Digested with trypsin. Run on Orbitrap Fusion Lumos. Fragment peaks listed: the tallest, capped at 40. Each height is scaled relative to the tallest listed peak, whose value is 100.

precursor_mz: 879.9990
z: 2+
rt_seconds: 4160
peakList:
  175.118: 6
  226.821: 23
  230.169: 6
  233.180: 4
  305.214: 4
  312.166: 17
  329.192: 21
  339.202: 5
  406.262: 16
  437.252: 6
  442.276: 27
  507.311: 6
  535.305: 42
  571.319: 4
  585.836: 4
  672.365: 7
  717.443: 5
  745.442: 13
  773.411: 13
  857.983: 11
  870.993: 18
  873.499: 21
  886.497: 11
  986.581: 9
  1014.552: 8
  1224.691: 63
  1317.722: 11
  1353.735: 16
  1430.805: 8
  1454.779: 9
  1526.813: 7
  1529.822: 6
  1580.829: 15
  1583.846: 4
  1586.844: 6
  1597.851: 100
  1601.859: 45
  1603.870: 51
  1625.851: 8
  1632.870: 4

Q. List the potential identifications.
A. (+304.21)-TEPLQITTELPGR
Confidence in the match: 99%
Alternative assignments: none

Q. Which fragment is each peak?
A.
  175.118 y1
  305.214 intact tag
  312.166 y3-17
  329.192 y3
  339.202 PLQ internal
  406.262 b1
  442.276 y4
  507.311 a2
  535.305 b2
  571.319 y5
  672.365 y6
  717.443 a4
  745.442 b4
  773.411 y7
  870.993 precursor-18^2
  873.499 b5
  886.497 y8
  986.581 b6
  1014.552 y9
  1224.691 y11
  1317.722 b9
  1353.735 y12
  1430.805 b10

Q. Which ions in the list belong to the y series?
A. y1, y3, y4, y5, y6, y7, y8, y9, y11 and y12.

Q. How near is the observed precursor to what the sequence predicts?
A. We calculate m/z 879.9997, so the error is -0.8 ppm.

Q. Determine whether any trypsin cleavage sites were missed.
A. No site was missed.